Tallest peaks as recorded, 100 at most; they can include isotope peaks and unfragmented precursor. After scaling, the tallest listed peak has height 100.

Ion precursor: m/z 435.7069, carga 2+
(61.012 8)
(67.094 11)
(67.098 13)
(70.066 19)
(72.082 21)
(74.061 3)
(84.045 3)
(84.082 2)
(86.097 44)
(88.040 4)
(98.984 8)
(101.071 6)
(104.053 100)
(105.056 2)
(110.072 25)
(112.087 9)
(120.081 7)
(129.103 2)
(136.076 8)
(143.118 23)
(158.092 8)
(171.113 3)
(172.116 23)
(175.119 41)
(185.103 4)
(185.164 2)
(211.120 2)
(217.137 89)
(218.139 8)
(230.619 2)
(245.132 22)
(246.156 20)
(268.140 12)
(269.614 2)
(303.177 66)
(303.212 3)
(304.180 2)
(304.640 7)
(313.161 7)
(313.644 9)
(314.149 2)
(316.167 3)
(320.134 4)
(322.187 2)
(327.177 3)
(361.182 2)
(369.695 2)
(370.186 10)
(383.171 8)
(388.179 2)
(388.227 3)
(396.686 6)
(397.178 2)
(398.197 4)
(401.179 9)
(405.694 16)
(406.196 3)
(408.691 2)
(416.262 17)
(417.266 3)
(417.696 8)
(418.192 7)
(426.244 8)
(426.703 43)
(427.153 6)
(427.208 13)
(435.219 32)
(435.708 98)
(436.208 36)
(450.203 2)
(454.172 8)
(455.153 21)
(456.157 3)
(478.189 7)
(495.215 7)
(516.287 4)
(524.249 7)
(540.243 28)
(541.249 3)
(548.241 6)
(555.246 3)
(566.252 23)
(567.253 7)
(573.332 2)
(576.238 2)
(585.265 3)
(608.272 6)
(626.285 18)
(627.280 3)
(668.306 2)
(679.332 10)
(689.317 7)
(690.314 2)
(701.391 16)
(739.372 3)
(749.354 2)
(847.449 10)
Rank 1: MLADIGAR, carrying an aluminium ion in place of three protons (+23.958 Da) at an undetermined site
Confidence: 0.90
Lower-ranked matches: none found
Source protein: Soluble lytic murein transglycosylase SdpA (sdpA, A0A0H3C7P1)
Position in protein: 451-458
Protein's organism: Caulobacter vibrioides
Interpreted peaks:
mz,ion
175.119,y1
246.156,y2
303.177,y3
416.262,y4
555.246,y5
626.285,y6
313.644,y6(2+)
739.372,y7
370.186,y7(2+)
245.132,b2
316.167,b3
455.153,b4
158.092,y1-NH3
269.614,y5-NH3(2+)
608.272,y6-H2O
304.640,y6-H2O(2+)
361.182,y7-H2O(2+)
217.137,a2
426.703,parent-H2O(2+)
435.708,parent(2+)
143.118,internal IG-CO
171.113,internal IG
86.097,imm(L/I)
104.053,imm(M)
112.087,imm(R-NH3)
105.056,imm(M) iso1
218.139,a2 iso1
304.180,y3 iso1
314.149,y6(2+) iso1
417.266,y4 iso1
427.208,parent-H2O(2+) iso1
436.208,parent(2+) iso1
456.157,b4 iso1

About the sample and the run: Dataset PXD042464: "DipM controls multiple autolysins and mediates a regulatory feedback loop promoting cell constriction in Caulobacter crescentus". The biological source of the sample is Caulobacter vibrioides. Protein cleavage by trypsin. For these measurements the instrument was Q Exactive Plus and fragmentation was done by HCD.